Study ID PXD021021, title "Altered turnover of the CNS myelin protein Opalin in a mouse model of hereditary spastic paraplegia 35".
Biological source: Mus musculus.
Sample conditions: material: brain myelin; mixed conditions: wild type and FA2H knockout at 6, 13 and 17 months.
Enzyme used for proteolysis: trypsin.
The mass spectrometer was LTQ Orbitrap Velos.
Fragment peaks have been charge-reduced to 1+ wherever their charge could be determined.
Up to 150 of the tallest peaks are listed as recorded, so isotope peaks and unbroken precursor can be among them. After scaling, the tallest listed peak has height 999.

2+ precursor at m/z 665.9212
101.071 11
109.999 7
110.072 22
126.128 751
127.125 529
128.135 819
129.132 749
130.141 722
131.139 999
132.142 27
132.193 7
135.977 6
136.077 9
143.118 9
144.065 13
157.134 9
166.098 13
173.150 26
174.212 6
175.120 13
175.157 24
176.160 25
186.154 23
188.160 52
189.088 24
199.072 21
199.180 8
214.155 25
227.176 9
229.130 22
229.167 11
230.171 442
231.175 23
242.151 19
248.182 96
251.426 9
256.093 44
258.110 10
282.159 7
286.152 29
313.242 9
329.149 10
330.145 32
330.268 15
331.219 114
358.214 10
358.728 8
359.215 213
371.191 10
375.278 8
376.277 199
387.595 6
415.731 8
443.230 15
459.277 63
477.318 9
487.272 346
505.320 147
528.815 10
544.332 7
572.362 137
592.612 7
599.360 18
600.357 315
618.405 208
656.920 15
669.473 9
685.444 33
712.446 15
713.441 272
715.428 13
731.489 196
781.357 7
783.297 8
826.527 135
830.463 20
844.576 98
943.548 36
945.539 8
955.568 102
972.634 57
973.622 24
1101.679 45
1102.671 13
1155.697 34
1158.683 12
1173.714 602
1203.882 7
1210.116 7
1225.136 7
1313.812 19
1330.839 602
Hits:
  [+229.1629]-EQIILEK[+229.1629], confident, 99%
Modifications: a TMT 6/10/11-plex tag on the N-terminus and a TMT 6/10/11-plex tag on K7
Calculated monoisotopic mass: 1329.8273 Da
Error: +0.4 ppm
Protein: PALM2-AKAP2 fusion protein (Pakap, O54931)
Position in protein: 105-111
Taxon: Mus musculus
Observed mass: 1329.828 Da
Order not fixed by the main ion series: none
Identified fragments: 131.14 reporter ion, 128.14 reporter ion, 126.13 reporter ion, 129.13 reporter ion, 130.14 reporter ion, 1330.84 parent+, 127.13 reporter ion, 230.17 whole tag, 487.27 b2+, 600.36 b3+, 713.44 b4+, 359.22 b1+, 618.41 y3+, 376.28 y1+, 731.49 y4+, 505.32 y2+, 572.36 a3+, 826.53 b5+, 331.22 a1+, 955.57 b6+, 844.58 y5+, 459.28 a2+, 972.63 y6+, 685.44 a4+, 132.14 reporter ion M+1, 214.16 int. QI-CO, 231.18 whole tag M+1, 242.15 int. QI, 656.92 parent-H2O++, 101.07 Q immonium, 227.18 int. II, 199.18 int. II-CO